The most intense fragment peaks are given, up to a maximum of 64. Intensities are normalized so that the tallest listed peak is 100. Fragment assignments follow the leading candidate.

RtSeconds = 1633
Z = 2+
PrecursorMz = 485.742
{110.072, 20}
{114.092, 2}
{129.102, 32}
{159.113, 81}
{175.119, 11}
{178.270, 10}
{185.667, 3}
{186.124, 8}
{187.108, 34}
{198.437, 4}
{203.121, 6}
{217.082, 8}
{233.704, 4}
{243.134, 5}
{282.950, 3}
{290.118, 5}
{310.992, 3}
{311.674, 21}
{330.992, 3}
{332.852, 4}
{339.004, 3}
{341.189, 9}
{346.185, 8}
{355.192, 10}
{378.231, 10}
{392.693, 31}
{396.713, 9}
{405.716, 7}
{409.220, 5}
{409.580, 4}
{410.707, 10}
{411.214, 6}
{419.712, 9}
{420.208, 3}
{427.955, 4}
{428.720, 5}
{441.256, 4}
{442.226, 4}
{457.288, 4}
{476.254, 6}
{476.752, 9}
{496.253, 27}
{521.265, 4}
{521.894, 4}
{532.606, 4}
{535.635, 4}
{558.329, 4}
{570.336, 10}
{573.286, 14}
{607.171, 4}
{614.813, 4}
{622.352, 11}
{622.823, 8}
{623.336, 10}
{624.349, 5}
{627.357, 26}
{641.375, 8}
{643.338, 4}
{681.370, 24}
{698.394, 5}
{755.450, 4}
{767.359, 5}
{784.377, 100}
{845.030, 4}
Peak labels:
* 159.113 = a(2)
* 175.119 = y(1)
* 186.124 = int GK
* 187.108 = b(2)
* 290.118 = b(3)
* 341.189 = y(6)++
* 392.693 = y(7)++
* 409.220 = y(3)
* 442.226 = y(8)++
* 496.253 = y(4)
* 624.349 = y(5)
* 681.370 = y(6)
* 767.359 = y(7)-NH3
* 784.377 = y(7)
Call: SVCGKSFSR
Probability: 0.99
Mods: none
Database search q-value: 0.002
Source protein: Zinc finger protein 8 (ZNF8, P17098)
Taxon: Homo sapiens
Precursor neutral mass: 969.469 Da
Residues whose order the peaks leave open: F7-S8

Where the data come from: Source organism: Homo sapiens. Recorded for this sample: clinical group: acute myeloid leukemia; extract: HLA-bound peptides (immunoprecipitation). Sample preparation did not include digestion with a protease. These are HCD spectra.